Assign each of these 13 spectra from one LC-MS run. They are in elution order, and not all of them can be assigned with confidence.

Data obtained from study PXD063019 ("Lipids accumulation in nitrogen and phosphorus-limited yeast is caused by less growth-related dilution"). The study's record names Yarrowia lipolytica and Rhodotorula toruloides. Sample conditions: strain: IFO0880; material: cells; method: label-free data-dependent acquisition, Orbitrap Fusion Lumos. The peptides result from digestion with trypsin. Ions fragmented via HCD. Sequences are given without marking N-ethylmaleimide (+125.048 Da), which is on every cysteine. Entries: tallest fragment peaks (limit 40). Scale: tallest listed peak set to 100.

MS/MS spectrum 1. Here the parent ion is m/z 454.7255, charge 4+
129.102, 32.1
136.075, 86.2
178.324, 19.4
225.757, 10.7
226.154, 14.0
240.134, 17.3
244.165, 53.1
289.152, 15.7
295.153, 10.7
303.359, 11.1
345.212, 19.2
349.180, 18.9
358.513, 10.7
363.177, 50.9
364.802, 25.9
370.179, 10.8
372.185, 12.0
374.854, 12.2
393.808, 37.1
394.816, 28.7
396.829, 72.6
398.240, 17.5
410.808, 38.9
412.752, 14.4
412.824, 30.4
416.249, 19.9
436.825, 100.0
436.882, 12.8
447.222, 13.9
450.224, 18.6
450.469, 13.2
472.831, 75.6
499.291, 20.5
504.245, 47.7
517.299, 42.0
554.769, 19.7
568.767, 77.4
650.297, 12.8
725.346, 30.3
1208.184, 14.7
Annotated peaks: 129.102 [y1-H2O]; 136.075 [immonium Y]; 226.154 [y2-H2O]; 240.134 [b2]; 244.165 [y2]; 345.212 [y3]; 363.177 [b7^2+]; 398.240 [y4-H2O]; 416.249 [y4]; 447.222 [b9^2+]; 450.224 [p-H2O^4+]; 450.469 [p-NH3^4+]; 499.291 [y5-H2O]; 504.245 [b10^2+]; 517.299 [y5]; 568.767 [b11^2+]; 650.297 [b12^2+]; 725.346 [b7]
Assignment: [Glu->pyro-Glu]-EKPHGGHPANEYTATPK, probability 0.50
Observed mass: 1814.873 Da

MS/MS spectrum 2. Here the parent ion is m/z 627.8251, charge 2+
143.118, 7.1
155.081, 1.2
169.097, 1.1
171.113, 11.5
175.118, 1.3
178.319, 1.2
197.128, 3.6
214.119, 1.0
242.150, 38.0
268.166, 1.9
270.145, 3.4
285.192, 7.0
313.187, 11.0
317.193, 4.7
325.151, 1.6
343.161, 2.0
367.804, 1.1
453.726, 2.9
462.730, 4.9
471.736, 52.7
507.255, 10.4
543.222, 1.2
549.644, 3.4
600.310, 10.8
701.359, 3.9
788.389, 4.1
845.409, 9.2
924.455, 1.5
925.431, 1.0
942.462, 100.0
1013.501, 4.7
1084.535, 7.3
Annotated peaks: 143.118 [a2]; 155.081 [int. PG]; 169.097 [int. AP]; 171.113 [b2]; 175.118 [y1]; 242.150 [b3]; 270.145 [int. TPA]; 285.192 [a4]; 313.187 [b4]; 317.193 [y3]; 343.161 [int. PGST]; 462.730 [y10-H2O^2+]; 471.736 [y10^2+]; 507.255 [y11^2+]; 600.310 [y6]; 701.359 [y7]; 788.389 [y8]; 845.409 [y9]; 924.455 [y10-H2O]; 925.431 [y10-NH3]; 942.462 [y10]; 1013.501 [y11]; 1084.535 [y12]
Assignment: AVAAPGSTPADAAR, probability 0.99
Observed mass: 1253.636 Da; Peptide ends: one end was not made by the enzyme

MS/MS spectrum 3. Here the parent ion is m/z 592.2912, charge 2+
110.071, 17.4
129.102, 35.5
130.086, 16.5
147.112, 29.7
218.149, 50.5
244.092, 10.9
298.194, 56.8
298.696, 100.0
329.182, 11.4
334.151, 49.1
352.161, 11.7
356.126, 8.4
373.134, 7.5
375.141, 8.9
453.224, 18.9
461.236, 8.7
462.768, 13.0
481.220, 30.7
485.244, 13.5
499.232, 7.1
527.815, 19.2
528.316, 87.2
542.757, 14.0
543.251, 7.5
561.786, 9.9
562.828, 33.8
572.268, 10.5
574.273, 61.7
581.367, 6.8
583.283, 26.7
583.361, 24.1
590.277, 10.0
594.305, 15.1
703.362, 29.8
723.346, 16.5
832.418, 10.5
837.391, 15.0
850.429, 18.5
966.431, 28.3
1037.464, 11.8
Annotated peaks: 110.071 [immonium H]; 129.102 [y1-H2O]; 130.086 [y1-NH3]; 147.112 [y1]; 218.149 [y2]; 244.092 [int. EN]; 329.182 [y3-H2O]; 334.151 [b3]; 373.134 [int. ENE]; 453.224 [a4]; 461.236 [y4]; 481.220 [b4]; 485.244 [y8-H2O^2+]; 542.757 [y9^2+]; 572.268 [y5-H2O]; 583.283 [p-H2O^2+]; 590.277 [y5]; 594.305 [b5]; 703.362 [y6]; 723.346 [b6]; 832.418 [y7-H2O]; 837.391 [b7]; 850.429 [y7]; 966.431 [b8]; 1037.464 [b9]
Assignment: VD[Dehydrated]HFLENEAK, probability 0.50
Observed mass: 1182.568 Da

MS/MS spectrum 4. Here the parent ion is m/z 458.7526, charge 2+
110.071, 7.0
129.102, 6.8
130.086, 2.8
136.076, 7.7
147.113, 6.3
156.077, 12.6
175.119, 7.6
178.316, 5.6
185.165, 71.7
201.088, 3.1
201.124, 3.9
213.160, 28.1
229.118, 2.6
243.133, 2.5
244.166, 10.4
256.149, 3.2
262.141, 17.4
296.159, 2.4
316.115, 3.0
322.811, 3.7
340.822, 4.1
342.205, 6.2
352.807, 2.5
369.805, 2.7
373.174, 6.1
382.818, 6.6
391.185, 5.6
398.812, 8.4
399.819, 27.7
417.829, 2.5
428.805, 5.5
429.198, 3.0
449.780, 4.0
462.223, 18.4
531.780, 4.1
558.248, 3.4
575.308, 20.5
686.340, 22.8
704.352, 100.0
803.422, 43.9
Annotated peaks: 129.102 [y1-H2O]; 130.086 [y1-NH3]; 147.113 [y1]; 185.165 [a2]; 201.088 [int. AE]; 201.124 [int. VE-CO]; 213.160 [b2]; 229.118 [int. VE]; 243.133 [int. EL]; 262.141 [y2]; 316.115 [int. AED]; 342.205 [b3]; 373.174 [y3-H2O]; 391.185 [y3]; 429.198 [int. LAED]; 462.223 [y4]; 575.308 [y5]; 686.340 [y6-H2O]; 704.352 [y6]; 803.422 [y7]
Assignment: IVELAEDK, probability 0.99
Observed mass: 915.491 Da; Peptide ends: one end was not made by the enzyme

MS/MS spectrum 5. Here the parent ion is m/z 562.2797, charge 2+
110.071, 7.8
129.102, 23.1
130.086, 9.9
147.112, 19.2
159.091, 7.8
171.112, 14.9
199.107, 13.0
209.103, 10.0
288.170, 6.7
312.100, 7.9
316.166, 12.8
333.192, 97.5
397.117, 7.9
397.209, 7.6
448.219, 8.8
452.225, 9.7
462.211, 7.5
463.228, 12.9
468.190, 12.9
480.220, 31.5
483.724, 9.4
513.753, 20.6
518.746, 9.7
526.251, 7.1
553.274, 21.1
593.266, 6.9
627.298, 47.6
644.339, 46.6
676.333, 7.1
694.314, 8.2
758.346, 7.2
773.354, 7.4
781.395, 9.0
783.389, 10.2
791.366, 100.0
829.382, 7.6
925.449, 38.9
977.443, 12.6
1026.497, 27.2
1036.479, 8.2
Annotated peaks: 110.071 [immonium H]; 129.102 [y1-H2O]; 130.086 [y1-NH3]; 147.112 [y1]; 159.091 [immonium W]; 171.112 [a2]; 199.107 [b2]; 316.166 [y2-NH3]; 333.192 [y2]; 448.219 [y3]; 452.225 [a5]; 462.211 [b5-H2O]; 463.228 [y8^2+]; 480.220 [b5]; 513.753 [y9^2+]; 553.274 [p-H2O^2+]; 644.339 [y5]; 676.333 [b7]; 773.354 [b8-H2O]; 781.395 [y6]; 791.366 [b8]; 925.449 [y8]; 977.443 [b9]; 1026.497 [y9]
Assignment: PTGSHPVDWK, probability 0.99
Observed mass: 1122.545 Da; Peptide ends: one end was not made by the enzyme

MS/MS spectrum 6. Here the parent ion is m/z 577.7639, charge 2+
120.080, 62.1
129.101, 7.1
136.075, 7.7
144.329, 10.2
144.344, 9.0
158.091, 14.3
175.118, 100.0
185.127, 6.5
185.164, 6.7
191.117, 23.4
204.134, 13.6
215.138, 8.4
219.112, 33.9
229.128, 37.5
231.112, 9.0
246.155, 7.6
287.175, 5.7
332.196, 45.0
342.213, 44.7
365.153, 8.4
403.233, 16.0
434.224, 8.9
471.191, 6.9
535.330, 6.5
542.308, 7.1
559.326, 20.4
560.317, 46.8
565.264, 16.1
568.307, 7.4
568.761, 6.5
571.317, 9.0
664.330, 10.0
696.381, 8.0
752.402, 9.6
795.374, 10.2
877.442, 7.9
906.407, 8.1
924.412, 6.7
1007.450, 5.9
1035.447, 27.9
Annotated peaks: 120.080 [immonium F]; 129.101 [y1-H2O]; 204.134 [y2]; 231.112 [b2]; 434.224 [y4]; 565.264 [y5]; 568.761 [p-H2O^2+]; 664.330 [y6]; 795.374 [y7]; 906.407 [y8-H2O]; 924.412 [y8]; 1007.450 [y9]
Assignment: FT[Dehydrated]EMVMTEGK, probability 0.85
Observed mass: 1153.513 Da

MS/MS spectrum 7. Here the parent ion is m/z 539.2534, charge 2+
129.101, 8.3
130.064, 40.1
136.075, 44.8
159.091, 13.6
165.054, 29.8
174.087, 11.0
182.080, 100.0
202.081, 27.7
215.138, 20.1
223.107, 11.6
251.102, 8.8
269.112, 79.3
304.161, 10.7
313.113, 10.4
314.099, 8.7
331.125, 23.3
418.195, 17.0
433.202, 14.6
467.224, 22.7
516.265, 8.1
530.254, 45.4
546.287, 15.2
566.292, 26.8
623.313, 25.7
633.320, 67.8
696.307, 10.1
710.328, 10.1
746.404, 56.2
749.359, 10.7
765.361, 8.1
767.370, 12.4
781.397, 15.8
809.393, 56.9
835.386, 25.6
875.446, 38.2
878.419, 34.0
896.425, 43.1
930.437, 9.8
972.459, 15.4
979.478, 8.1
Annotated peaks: 136.075 [immonium Y]; 159.091 [immonium W]; 182.080 [y1]; 251.102 [y2-H2O]; 269.112 [y2]; 467.224 [b4]; 566.292 [b5]; 623.313 [b6]; 781.397 [a7]; 809.393 [b7]; 878.419 [b8-H2O]; 896.425 [b8]
Assignment: LSHEVGWSY, probability 0.99
Observed mass: 1076.492 Da; Peptide ends: one end was not made by the enzyme

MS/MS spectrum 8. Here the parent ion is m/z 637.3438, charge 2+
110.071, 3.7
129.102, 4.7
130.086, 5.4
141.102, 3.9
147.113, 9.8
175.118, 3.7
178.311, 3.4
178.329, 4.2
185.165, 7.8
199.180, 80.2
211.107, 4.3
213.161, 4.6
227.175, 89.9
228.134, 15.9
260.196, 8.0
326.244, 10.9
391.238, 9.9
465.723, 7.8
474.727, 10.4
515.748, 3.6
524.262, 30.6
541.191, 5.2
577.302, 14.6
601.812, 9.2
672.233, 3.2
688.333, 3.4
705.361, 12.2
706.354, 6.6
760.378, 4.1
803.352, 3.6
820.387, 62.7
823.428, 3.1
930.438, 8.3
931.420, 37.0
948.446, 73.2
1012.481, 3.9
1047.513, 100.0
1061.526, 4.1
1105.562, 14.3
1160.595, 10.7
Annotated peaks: 129.102 [y1-H2O]; 130.086 [y1-NH3]; 147.113 [y1]; 185.165 [int. LV-CO]; 199.180 [a2]; 213.161 [int. LV]; 227.175 [b2]; 228.134 [int. VQ]; 260.196 [y2]; 326.244 [b3]; 391.238 [y3]; 465.723 [y8-H2O^2+]; 474.727 [y8^2+]; 515.748 [y9-NH3^2+]; 524.262 [y9^2+]; 577.302 [y5]; 688.333 [y6-NH3]; 705.361 [y6]; 820.387 [y7]; 930.438 [y8-H2O]; 931.420 [y8-NH3]; 948.446 [y8]; 1047.513 [y9]; 1160.595 [y10]
Assignment: LLVQN[Deamidated]QGEMLK, probability 0.90 or LLVQNQ[Deamidated]GEMLK, probability 0.10
These differ only in where the modification sits.
Observed mass: 1272.673 Da

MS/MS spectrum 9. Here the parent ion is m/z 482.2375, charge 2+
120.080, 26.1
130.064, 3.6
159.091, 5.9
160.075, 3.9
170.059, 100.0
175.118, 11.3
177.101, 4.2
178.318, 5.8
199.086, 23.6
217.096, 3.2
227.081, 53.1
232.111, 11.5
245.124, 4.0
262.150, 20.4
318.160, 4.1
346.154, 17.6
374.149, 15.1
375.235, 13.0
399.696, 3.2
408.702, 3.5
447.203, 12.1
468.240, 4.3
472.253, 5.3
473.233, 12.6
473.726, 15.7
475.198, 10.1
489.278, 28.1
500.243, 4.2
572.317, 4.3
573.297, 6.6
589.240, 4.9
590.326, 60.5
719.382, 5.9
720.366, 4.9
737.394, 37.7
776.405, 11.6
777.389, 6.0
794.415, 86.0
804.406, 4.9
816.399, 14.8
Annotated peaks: no ion series assigned
Assignment: not identified
Observed mass: 962.460 Da

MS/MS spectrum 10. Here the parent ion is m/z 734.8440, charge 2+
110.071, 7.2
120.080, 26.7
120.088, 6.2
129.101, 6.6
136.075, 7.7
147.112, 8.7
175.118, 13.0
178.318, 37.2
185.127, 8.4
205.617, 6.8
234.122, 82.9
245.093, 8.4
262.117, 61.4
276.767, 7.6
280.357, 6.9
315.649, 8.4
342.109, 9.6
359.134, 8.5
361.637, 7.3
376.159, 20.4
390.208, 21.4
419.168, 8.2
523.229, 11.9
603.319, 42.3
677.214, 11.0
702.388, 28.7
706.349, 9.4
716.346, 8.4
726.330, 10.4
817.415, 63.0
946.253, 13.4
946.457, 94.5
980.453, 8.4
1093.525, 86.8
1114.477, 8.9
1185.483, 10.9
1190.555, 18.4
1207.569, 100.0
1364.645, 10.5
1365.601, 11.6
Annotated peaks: 120.080 [immonium F]; 175.118 [y1]; 234.122 [a2]; 245.093 [b2-NH3]; 262.117 [b2]; 359.134 [b3-NH3]; 376.159 [b3]; 390.208 [y4]; 523.229 [b4]; 603.319 [y6]; 702.388 [y7]; 726.330 [p-NH3^2+]; 817.415 [y8]; 946.457 [y9]; 1093.525 [y10]; 1207.569 [y11]
Assignment: NFNFQ[Deamidated]DVNVSGAR, probability 0.99
Observed mass: 1467.673 Da

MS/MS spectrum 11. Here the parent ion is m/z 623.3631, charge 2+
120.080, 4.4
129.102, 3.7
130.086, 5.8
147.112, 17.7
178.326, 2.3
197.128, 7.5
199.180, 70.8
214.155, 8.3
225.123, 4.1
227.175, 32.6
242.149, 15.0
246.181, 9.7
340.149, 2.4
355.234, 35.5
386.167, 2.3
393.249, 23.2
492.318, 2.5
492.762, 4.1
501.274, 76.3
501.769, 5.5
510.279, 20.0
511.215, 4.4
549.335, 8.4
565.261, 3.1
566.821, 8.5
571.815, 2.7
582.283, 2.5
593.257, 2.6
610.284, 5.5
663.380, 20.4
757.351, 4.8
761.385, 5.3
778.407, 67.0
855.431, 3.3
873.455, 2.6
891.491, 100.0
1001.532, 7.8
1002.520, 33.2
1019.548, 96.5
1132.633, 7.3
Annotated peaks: 120.080 [immonium F]; 129.102 [y1-H2O]; 130.086 [y1-NH3]; 147.112 [y1]; 199.180 [a2]; 214.155 [int. LQ-CO]; 227.175 [b2]; 242.149 [int. LQ]; 246.181 [y2]; 355.234 [b3]; 386.167 [int. N[Deamidated]NGV]; 393.249 [y3]; 492.318 [y4]; 501.769 [y9-NH3^2+]; 510.279 [y9^2+]; 549.335 [y5]; 566.821 [y10^2+]; 663.380 [y6]; 761.385 [y7-NH3]; 778.407 [y7]; 891.491 [y8]; 1002.520 [y9-NH3]; 1019.548 [y9]; 1132.633 [y10]
Assignment: LLQIN[Deamidated]NGVFVK, probability 0.95
Observed mass: 1244.712 Da

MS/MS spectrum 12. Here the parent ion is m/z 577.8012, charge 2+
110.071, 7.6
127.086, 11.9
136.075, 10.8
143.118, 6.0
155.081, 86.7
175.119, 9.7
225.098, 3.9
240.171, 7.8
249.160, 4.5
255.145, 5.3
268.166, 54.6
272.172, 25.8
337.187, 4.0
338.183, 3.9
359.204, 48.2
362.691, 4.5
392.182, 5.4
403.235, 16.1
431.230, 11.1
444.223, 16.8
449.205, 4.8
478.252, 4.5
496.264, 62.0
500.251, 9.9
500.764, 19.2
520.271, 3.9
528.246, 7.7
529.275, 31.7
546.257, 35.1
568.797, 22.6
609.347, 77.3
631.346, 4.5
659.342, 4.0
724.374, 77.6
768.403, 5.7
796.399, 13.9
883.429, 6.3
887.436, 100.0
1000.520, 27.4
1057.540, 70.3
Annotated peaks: 110.071 [immonium H]; 127.086 [a2]; 136.075 [immonium Y]; 155.081 [b2]; 175.119 [y1]; 225.098 [int. HS]; 240.171 [a3]; 255.145 [y2-NH3]; 268.166 [b3]; 272.172 [y2]; 338.183 [int. IHS]; 359.204 [y3]; 362.691 [y6^2+]; 392.182 [int. LYD]; 403.235 [a4]; 431.230 [b4]; 444.223 [y7^2+]; 449.205 [int. GLYD]; 478.252 [y4-H2O]; 496.264 [y4]; 500.764 [y8^2+]; 520.271 [y9-H2O^2+]; 528.246 [b5-H2O]; 529.275 [y9^2+]; 546.257 [b5]; 568.797 [p-H2O^2+]; 609.347 [y5]; 631.346 [a6]; 659.342 [b6]; 724.374 [y6]; 768.403 [a7]; 796.399 [b7]; 883.429 [b8]; 887.436 [y7]; 1000.520 [y8]; 1057.540 [y9]
Assignment: PGLYDIHSPR, probability 0.99
Observed mass: 1153.588 Da; Peptide ends: one end was not made by the enzyme

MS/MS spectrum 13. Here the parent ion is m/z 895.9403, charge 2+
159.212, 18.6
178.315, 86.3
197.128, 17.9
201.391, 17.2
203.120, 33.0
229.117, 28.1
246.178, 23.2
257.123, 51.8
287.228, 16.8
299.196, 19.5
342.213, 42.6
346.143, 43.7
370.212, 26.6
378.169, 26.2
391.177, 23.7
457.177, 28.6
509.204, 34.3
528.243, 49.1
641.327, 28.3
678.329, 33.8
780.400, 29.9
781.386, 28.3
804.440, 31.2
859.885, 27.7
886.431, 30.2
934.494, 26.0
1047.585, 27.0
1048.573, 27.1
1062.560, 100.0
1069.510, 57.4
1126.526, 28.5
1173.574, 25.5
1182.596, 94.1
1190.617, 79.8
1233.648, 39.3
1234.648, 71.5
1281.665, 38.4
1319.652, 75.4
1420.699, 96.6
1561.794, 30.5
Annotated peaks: 203.120 [a2]; 346.143 [b3]; 391.177 [y3]; 509.204 [b4]; 528.243 [y4]; 641.327 [y5]; 886.431 [p-H2O^2+]; 1069.510 [y9]; 1182.596 [y10]; 1281.665 [y11]
Assignment: MVDYVIDELALHDEK isolated at M+1, probability 0.99
Observed mass: 1789.866 Da (M+1 peak)